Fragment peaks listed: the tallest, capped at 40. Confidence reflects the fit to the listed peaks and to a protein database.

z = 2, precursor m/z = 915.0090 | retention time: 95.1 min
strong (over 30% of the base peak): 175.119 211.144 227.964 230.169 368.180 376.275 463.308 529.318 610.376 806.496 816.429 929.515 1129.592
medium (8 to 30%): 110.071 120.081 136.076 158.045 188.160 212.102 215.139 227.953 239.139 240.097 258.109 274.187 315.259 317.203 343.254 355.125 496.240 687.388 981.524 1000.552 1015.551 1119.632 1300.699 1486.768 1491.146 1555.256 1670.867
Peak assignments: 175.119 y1 +R, 274.187 y2 +V, 1015.551 y10, 1300.699 y12 +VW, 1486.768 y14 +AD, 343.254 b1 +(tmt)-L, 529.318 b3 +AD, 610.376 b4-H2O, 315.259 a1, 230.169 intact tag
Peptide call: (tmt)-LADVWSAVAQGVEVR, strong, 90%
Chemical formula: C79[13C]4H134N21[15N]O24
Monoisotopic mass: 1828.0046 Da
Error: -0.6 ppm
Precursor neutral mass: 1828.003 Da
Stretches of unproven order: A2-D3, V4-W5, S6-E13

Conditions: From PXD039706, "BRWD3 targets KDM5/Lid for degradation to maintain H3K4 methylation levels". The sample was prepared from Drosophila melanogaster. Recorded for this sample: material: embryos; time: 18-24 h after egg laying; extract: anti-HA immunoprecipitation; mixed conditions: BRWD3-HA IP and Oregon-R control IP, 3 replicates each. Proteolysis was carried out with trypsin. Fragmentation was carried out by HCD, with Orbitrap Fusion as the instrument.